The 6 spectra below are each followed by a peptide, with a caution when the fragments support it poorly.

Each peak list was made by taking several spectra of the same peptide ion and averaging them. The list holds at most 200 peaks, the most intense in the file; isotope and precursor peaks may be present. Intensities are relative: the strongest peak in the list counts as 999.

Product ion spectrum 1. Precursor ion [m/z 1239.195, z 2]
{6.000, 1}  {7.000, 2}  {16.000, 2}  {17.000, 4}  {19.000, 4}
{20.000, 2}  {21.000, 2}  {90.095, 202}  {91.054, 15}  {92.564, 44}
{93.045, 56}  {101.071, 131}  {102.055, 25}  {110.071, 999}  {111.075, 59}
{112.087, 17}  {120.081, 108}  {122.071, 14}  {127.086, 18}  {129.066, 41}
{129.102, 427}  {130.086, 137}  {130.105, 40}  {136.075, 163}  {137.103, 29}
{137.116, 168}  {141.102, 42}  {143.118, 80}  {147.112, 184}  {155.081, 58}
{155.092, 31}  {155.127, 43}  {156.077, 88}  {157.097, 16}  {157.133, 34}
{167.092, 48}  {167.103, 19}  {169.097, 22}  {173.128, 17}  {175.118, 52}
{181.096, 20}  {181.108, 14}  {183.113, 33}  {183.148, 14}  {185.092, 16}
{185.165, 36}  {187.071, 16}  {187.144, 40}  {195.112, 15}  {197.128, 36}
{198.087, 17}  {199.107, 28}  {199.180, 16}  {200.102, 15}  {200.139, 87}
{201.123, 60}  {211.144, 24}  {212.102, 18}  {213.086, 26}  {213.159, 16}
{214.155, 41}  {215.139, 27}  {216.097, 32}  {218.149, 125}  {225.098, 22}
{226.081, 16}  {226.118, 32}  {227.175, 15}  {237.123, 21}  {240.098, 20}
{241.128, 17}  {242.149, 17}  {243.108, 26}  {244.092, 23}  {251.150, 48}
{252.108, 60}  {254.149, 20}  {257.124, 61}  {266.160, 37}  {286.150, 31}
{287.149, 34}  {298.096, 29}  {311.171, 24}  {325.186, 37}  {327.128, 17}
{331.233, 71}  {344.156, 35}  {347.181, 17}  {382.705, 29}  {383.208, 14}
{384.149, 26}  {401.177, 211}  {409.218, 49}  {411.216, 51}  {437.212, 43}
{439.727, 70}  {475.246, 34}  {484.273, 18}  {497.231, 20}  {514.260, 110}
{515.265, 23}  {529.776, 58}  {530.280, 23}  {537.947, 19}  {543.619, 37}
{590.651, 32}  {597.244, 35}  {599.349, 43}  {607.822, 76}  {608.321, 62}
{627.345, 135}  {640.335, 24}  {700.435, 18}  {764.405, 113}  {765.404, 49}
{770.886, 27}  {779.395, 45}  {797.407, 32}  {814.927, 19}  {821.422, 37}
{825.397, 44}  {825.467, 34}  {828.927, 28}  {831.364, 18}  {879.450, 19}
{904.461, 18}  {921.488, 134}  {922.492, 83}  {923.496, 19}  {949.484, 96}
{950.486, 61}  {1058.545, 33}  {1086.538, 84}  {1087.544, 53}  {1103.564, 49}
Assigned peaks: y1+ +K at 147.11 | y2+ +A at 218.15 | y3+ +L at 331.23 | y7+ at 700.44 | b2+ +RE at 286.15 | b3+ +D at 401.18 | b4+ +L at 514.26 | b5+ +L at 627.35 | b6+ +H at 764.41 | b7+ +G at 821.42 | b9+ +GA at 949.48 | b10+ +H at 1086.54 | y1-H2O+ at 129.10 | y1-NH3+ at 130.09 | y2-H2O+ at 200.14 | y2-NH3+ at 201.12 | b3-NH3+ at 384.15 | b4-NH3+ at 497.23 | a5+ at 599.35 | a9+ at 921.49 | a10+ at 1058.55 | HGG internal at 252.11 | GQA internal at 257.12 | TNQ internal at 344.16 | immonium Q at 101.07 | immonium E at 102.06 | immonium H at 110.07 | immonium R-NH3 at 112.09 | immonium H iso1 at 111.08 | y1-H2O+ iso1 at 130.11 | b4+ iso1 at 515.27 | b6+ iso1 at 765.40 | a9+ iso1 at 922.49 | a9+ iso2 at 923.50 | b9+ iso1 at 950.49 | b10+ iso1 at 1087.54
Assignment: REDLLHGGAHK(+8.01)TNQVLGQALLAK
Assignment confidence: 0.99

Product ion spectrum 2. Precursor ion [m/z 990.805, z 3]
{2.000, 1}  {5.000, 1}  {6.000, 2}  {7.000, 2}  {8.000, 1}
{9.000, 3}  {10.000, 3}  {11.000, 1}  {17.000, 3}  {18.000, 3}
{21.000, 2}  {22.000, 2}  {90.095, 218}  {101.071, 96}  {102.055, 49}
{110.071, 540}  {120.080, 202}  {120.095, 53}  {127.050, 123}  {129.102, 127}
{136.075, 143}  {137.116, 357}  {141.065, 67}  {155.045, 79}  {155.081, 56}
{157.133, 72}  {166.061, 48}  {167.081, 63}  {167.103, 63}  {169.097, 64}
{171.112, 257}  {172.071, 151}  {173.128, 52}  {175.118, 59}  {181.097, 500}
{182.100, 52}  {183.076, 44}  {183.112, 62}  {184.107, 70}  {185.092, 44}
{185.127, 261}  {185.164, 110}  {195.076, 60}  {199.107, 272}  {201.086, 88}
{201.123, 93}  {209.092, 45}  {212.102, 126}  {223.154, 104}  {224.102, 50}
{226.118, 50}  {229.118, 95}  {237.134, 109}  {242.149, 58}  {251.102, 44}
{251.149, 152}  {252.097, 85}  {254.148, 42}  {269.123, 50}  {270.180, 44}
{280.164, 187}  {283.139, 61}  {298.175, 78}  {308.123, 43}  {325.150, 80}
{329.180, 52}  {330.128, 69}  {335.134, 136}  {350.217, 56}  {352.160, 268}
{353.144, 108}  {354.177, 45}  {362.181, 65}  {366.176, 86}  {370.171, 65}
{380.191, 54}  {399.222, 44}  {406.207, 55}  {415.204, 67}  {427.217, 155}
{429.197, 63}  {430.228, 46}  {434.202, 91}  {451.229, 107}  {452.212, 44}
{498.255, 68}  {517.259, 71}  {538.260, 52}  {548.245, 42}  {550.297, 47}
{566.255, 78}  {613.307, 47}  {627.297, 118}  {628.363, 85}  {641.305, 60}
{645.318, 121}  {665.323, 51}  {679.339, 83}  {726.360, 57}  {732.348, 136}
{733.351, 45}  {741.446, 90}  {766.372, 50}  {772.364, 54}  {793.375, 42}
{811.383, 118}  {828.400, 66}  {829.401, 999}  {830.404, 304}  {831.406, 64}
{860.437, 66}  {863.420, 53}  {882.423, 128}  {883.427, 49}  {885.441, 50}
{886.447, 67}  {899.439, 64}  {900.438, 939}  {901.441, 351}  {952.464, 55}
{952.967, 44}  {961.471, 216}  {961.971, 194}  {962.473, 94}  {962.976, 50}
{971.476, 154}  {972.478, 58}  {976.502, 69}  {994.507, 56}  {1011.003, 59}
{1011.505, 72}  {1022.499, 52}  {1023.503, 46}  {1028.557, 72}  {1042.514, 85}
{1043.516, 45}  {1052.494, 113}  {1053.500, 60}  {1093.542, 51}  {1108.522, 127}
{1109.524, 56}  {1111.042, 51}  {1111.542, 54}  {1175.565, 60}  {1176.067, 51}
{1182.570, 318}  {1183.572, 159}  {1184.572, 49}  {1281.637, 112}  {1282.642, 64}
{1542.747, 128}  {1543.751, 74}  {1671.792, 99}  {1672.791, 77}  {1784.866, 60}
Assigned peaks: y27+++ at 901.44 | b2+ +GN at 172.07 | b3+ +P at 269.12 | b4+ +T at 370.17 | b2-NH3+ at 155.05 | b3-NH3+ at 252.10 | b4-H2O+ at 352.16 | b4-NH3+ at 353.14 | b5-H2O+ at 451.23 | b5-NH3+ at 452.21 | immonium E at 102.06 | immonium H at 110.07 | immonium F at 120.08
Assignment: GNPTVEAEVHLEGGFVGM(+57.02)AAAPSGASTGSR(+57.02)
Assignment confidence: 0.35
Alternatives: GNPTVEAEVH(+57.02)LEGGFVGMAAAPSGASTGSR(+57.02) (0.15); GNPTVE(+57.02)AEVHLEGGFVGMAAAPSGASTGSR(+57.02) (0.05); none of these (0.45)

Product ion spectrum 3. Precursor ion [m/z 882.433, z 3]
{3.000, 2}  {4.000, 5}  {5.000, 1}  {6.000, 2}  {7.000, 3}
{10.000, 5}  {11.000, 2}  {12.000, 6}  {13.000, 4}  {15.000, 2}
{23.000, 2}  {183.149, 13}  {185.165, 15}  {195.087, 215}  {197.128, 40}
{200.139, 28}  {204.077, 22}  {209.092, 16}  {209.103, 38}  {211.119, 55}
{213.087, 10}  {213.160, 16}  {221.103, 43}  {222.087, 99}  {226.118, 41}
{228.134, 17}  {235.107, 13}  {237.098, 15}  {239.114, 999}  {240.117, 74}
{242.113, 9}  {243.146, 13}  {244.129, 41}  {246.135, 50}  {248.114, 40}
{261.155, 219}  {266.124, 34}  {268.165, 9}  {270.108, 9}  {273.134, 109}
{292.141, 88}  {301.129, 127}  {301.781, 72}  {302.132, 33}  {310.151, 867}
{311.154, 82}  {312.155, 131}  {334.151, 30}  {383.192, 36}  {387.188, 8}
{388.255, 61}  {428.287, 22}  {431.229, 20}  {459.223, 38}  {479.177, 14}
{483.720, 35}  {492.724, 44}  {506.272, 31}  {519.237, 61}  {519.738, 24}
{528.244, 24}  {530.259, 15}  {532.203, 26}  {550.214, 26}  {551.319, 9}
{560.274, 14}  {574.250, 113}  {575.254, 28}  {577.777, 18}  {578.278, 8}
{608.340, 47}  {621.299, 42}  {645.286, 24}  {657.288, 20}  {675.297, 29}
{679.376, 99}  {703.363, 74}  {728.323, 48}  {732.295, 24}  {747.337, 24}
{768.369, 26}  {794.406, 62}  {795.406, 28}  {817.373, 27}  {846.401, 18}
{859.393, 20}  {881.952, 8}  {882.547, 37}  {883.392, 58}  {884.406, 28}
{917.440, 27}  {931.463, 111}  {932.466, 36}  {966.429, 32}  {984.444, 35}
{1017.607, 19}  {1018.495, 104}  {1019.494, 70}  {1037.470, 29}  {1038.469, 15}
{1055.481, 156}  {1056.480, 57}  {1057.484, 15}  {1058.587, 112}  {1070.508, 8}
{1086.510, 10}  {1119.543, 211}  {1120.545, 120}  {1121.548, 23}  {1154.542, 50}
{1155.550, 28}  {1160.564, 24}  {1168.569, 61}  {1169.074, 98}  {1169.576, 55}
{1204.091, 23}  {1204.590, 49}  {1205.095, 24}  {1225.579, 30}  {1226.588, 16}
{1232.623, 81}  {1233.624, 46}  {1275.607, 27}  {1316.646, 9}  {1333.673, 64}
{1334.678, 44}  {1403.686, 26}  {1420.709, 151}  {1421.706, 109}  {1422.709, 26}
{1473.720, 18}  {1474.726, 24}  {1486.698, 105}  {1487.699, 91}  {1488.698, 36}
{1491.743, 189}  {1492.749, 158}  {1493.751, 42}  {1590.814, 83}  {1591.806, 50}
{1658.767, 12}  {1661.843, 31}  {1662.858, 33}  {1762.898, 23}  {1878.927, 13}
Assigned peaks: y2+ +NK at 261.16 | y3+ +I(+14.02) at 388.26 | y4+ +Y at 551.32 | y5+ +G at 608.34 | y6+ +A at 679.38 | y7+ +D at 794.41 | y8+ +H at 931.46 | y9+ +S at 1018.50 | y10+ +T at 1119.54 | y10++ at 560.27 | y11+ +I at 1232.62 | y12+ +T at 1333.67 | y13+ +S at 1420.71 | y14+ +A at 1491.74 | y15+ +V at 1590.81 | y16+ +A at 1661.84 | y17+ +T at 1762.90 | y20++ +DFD at 1070.51 | y22++ +PV at 1168.57 | y23++ +A at 1204.09 | b2+ +TH at 239.11 | b3+ +A at 310.15 | b5+ +PV at 506.27 | b6+ +D at 621.30 | b7+ +F at 768.37 | b9+ +DT at 984.44 | b9++ at 492.72 | b10+ +A at 1055.48 | b10++ at 528.24 | b11+ +V at 1154.54 | b11++ at 577.78 | b12+ +A at 1225.58 | y2-H2O+ at 243.15 | y2-NH3+ at 244.13 | y12-NH3+ at 1316.65 | y13-NH3+ at 1403.69 | y14-H2O+ at 1473.72 | y14-NH3+ at 1474.73 | b2-H2O+ at 221.10 | b3-H2O+ at 292.14 | b9-H2O+ at 966.43 | b9-H2O++ at 483.72 | b10-H2O+ at 1037.47 | b10-H2O++ at 519.24 | b18-H2O++ at 917.44 | a2+ at 211.12 | PV internal at 197.13 | HA internal at 209.10 | APV internal at 268.17 | PVD internal at 312.16 | APVD internal at 383.19 | DTAV internal at 387.19 | PVDF internal at 459.22 | DFDT internal at 479.18 | PVDFD internal at 574.25 | PVDFDT internal at 675.30 | b2+ iso1 at 240.12 | b3+ iso1 at 311.15 | b10-H2O++ iso1 at 519.74 | PVDFD internal iso1 at 575.25 | b11++ iso1 at 578.28 | y7+ iso1 at 795.41 | y8+ iso1 at 932.47 | y9+ iso1 at 1019.49 | b10-H2O+ iso1 at 1038.47 | b10+ iso1 at 1056.48 | b10+ iso2 at 1057.48 | y10+ iso1 at 1120.55 | y10+ iso2 at 1121.55 | b11+ iso1 at 1155.55 | y22++ iso1 at 1169.07 | y22++ iso2 at 1169.58 | y23++ iso1 at 1204.59 | y23++ iso2 at 1205.10 | b12+ iso1 at 1226.59 | y11+ iso1 at 1233.62 | y12+ iso1 at 1334.68 | y13+ iso1 at 1421.71 | y13+ iso2 at 1422.71 | y14+ iso1 at 1492.75 | y14+ iso2 at 1493.75 | y15+ iso1 at 1591.81 | y16+ iso1 at 1662.86
Assignment: THAPVDFDTAVASTITSHDAGYI(+14.02)NK
Assignment confidence: 0.99

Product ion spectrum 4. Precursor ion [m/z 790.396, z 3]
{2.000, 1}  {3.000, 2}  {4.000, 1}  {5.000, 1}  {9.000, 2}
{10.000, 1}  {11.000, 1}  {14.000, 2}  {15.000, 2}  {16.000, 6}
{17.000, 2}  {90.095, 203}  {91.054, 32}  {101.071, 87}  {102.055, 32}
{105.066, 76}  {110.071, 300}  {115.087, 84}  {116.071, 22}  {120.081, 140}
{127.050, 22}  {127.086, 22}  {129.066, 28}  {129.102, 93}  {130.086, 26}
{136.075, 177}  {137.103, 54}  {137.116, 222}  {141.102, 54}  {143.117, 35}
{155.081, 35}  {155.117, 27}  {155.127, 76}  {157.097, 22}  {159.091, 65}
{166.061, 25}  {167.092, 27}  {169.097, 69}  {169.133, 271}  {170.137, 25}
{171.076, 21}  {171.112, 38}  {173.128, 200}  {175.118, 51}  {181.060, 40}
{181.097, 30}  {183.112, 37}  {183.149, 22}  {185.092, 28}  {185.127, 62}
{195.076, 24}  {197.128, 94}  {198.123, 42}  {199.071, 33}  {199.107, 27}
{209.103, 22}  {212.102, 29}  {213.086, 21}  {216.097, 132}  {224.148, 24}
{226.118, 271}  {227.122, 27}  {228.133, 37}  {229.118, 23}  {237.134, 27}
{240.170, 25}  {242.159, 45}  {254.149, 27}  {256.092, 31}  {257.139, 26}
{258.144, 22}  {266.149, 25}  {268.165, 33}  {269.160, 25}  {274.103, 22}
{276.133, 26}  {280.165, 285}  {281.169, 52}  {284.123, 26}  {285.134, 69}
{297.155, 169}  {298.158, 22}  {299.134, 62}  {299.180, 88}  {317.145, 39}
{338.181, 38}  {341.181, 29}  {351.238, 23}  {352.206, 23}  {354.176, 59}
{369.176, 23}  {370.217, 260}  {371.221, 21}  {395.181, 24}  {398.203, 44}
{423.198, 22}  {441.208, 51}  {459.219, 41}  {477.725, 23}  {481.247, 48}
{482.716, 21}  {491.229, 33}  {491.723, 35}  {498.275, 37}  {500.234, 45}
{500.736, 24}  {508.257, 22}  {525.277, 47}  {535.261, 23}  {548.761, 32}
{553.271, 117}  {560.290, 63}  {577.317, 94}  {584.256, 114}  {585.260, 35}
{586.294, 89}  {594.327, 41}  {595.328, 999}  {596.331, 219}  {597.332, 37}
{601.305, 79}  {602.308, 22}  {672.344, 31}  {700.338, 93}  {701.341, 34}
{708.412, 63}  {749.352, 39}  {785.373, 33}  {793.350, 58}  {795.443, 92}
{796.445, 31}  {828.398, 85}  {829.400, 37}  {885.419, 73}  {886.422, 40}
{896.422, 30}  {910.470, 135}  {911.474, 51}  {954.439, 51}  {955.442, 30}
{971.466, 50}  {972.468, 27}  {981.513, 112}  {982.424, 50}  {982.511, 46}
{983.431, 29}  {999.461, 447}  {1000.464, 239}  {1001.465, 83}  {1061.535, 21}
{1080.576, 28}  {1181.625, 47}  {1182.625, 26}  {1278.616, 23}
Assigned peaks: b2+ +SQ at 216.10 | b3+ +T at 317.15 | b5+ +VH at 553.27 | b6+ +F at 700.34 | b7+ +Q at 828.40 | b8+ +G at 885.42 | b9+ +N at 999.46 | b9++ at 500.23 | b10++ +P at 548.76 | y1-H2O+ at 130.09 | b2-NH3+ at 199.07 | b3-H2O+ at 299.13 | b4-H2O+ at 398.20 | b5-H2O+ at 535.26 | b9-NH3++ at 491.72 | b12-H2O+ at 1278.62 | a5+ at 525.28 | a6+ at 672.34 | a9+ at 971.47 | AN(+0.98)S-H2O internal at 256.09 | AN(+0.98)S internal at 274.10 | PQA internal at 297.16 | TVH internal at 338.18 | PQAG internal at 354.18 | PQAGS internal at 441.21 | immonium Q at 101.07 | immonium H at 110.07 | immonium F at 120.08 | PQA internal iso1 at 298.16 | b9++ iso1 at 500.74 | b6+ iso1 at 701.34 | b7+ iso1 at 829.40 | b8+ iso1 at 886.42 | a9+ iso1 at 972.47 | b9+ iso1 at 1000.46 | b9+ iso2 at 1001.47
Assignment: SQTVHFQGNPVTVAN(+0.98)SIPQAGSK(+0.98)
Assignment confidence: 0.55
Alternatives: SQTVHFQGNPVTVANSIPQ(+0.98)AGSK(+0.98) (0.30)

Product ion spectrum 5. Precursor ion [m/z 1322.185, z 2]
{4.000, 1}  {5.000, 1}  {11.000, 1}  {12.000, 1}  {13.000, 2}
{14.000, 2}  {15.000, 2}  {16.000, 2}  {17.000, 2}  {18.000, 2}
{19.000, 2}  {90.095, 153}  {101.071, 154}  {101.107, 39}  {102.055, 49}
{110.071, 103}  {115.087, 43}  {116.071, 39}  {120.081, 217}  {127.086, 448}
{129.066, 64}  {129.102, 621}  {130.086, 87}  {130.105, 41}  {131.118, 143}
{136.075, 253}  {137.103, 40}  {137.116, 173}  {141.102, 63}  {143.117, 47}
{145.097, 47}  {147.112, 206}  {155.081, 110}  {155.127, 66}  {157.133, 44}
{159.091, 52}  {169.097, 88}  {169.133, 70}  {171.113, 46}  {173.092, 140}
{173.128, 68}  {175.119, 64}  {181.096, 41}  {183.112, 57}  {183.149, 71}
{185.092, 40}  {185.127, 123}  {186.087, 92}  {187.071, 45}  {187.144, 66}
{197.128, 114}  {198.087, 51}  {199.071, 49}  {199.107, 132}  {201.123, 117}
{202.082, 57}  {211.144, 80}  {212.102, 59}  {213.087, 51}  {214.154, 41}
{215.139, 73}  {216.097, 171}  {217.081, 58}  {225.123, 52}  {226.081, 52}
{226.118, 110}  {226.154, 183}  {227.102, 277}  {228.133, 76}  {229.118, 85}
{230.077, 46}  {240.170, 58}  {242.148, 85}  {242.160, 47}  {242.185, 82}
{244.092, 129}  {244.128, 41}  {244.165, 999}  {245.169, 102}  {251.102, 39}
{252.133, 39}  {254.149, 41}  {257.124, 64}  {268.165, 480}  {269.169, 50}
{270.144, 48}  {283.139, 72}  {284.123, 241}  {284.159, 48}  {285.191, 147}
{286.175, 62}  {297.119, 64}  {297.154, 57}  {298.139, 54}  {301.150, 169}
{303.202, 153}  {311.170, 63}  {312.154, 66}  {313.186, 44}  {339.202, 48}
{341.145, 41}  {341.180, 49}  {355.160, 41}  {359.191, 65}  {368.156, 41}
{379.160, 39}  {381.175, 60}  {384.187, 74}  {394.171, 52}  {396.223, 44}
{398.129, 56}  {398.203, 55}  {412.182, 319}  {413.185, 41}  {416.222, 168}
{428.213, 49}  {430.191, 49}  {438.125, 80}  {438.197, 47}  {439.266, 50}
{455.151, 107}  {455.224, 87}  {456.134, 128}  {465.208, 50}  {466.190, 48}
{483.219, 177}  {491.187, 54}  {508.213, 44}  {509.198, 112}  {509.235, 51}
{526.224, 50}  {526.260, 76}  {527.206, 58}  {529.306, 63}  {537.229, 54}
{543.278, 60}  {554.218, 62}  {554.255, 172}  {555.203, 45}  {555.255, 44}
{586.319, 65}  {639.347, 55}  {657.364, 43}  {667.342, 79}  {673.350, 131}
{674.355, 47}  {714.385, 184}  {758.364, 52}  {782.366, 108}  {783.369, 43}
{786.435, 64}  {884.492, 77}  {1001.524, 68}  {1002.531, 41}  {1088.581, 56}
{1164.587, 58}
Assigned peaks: y1+ +K at 147.11 | y2+ +P at 244.17 | y3+ +D at 359.19 | y5+ +NL at 586.32 | y6+ +S at 673.35 | y7+ +L at 786.44 | y9+ +SQ at 1001.52 | y10+ +Y at 1164.59 | b2+ +AT(+43.01) at 216.10 | y1-H2O+ at 129.10 | y1-NH3+ at 130.09 | y2-H2O+ at 226.15 | y3-H2O+ at 341.18 | b2-H2O+ at 198.09 | b3-H2O+ at 311.17 | b4-H2O+ at 439.27 | immonium Q at 101.07 | immonium K at 101.11 | immonium E at 102.06 | immonium Y at 136.08 | y1-H2O+ iso1 at 130.11 | y2+ iso1 at 245.17 | y6+ iso1 at 674.36 | y9+ iso1 at 1002.53
Assignment: AT(+43.01)LKPEGQAALDQLYSQLSNLDPK
Assignment confidence: 0.90

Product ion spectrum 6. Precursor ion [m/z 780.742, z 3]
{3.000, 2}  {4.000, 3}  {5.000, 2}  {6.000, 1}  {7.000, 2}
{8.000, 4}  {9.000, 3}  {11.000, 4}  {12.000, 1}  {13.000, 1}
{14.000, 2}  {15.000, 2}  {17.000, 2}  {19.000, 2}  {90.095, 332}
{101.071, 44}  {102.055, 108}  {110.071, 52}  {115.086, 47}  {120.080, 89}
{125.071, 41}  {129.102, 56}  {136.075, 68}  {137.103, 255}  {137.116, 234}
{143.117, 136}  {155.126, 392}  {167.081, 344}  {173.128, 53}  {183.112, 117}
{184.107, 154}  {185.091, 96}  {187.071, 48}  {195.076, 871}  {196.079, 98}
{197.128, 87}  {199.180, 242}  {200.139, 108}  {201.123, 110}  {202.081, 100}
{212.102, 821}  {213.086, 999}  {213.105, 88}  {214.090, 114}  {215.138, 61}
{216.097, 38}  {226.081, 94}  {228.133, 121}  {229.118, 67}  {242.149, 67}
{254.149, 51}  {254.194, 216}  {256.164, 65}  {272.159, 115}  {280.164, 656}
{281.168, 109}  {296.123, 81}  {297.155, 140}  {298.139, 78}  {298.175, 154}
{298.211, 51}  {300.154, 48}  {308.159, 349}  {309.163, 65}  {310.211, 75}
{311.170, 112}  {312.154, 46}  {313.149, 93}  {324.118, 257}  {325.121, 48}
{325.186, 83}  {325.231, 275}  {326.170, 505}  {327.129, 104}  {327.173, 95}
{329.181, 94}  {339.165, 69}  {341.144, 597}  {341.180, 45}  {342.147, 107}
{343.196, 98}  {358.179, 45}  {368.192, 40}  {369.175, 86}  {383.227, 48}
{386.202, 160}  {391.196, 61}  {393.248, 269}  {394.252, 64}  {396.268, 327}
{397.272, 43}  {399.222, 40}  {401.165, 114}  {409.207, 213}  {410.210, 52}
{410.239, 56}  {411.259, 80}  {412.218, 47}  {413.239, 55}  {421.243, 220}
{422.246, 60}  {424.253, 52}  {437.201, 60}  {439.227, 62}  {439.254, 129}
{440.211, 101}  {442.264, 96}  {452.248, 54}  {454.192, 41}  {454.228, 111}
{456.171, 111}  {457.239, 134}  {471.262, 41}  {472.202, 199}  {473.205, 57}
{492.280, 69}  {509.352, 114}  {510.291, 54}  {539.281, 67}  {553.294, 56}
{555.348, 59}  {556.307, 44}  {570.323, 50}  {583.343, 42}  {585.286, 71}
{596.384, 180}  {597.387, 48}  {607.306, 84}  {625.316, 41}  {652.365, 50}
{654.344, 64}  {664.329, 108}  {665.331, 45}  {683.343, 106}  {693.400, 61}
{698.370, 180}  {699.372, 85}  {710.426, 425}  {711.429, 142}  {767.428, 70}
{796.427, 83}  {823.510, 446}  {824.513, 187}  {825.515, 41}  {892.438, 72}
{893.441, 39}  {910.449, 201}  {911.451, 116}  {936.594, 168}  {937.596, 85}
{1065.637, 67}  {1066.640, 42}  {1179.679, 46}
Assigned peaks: b1+ +(+57.02)-E at 187.07 | y1-H2O+ at 129.10 | y7-NH3++ at 343.20 | b5-H2O+ at 654.34 | immonium E at 102.06
Assignment: (+57.02)-EM(+57.02)LIADGIDPNELLNSLAAVK
Assignment confidence: 0.25
Alternatives: (+57.02)-EMLIADGIDPNE(+57.02)LLNSLAAVK (0.05); none of these (0.70)

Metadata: Biological source: Escherichia coli. These are HCD spectra.